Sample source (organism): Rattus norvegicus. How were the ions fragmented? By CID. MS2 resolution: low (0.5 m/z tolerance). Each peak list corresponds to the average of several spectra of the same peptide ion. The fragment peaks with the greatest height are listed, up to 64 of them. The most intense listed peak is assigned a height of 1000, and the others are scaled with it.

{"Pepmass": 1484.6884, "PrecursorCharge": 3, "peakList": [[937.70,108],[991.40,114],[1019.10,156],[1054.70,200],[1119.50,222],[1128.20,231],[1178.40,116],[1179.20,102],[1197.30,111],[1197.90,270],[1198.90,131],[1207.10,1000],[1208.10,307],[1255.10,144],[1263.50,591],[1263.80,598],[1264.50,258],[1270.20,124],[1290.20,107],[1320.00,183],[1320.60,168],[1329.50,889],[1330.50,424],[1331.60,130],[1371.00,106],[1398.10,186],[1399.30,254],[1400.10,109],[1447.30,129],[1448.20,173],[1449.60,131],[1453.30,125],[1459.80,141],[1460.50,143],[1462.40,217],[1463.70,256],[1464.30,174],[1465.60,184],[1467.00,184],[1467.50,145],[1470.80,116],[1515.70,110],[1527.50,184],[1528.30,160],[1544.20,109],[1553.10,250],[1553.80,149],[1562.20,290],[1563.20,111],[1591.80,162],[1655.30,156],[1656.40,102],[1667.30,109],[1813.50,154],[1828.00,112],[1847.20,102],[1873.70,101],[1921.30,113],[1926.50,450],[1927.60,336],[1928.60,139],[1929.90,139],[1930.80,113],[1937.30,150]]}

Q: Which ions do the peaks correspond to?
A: 991.40 = y8, 1119.50 = y9, 1329.50 = y11, 1515.70 = y13, 1873.70 = y16, 1128.20 = y19++, 1178.40 = y20++, 1207.10 = y21++, 1263.80 = y22++, 1320.00 = y23++, 1371.00 = y24++, 1399.30 = y25++, 1463.70 = y26++, 1527.50 = y27++, 1591.80 = y28++, 1828.00 = y32++, 1929.90 = y34++, 1813.50 = b16, 1926.50 = b17, 1290.20 = b23++, 1562.20 = b28++, 1667.30 = b30++, 1330.50 = y11 13C, 1927.60 = b17 13C

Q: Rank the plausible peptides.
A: DFAIFGFDEDLQQEGTLLGTFAYDQDGEPIQTFYFQASK (0.99)

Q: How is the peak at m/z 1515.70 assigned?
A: Assignment for m/z 1515.70: y13, i.e. the last 13 residues (GEPIQTFYFQASK), charge 1+.

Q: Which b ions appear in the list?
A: b16, b17, b23, b28 and b30.

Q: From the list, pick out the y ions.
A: y8, y9, y11, y13, y16, y19, y20, y21, y22, y23, y24, y25, y26, y27, y28, y32 and y34.

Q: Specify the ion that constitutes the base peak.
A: m/z 1207.10 is identified as y21++, representing the last 21 residues (GTFAYDQDGEPIQTFYFQASK), charge 2+.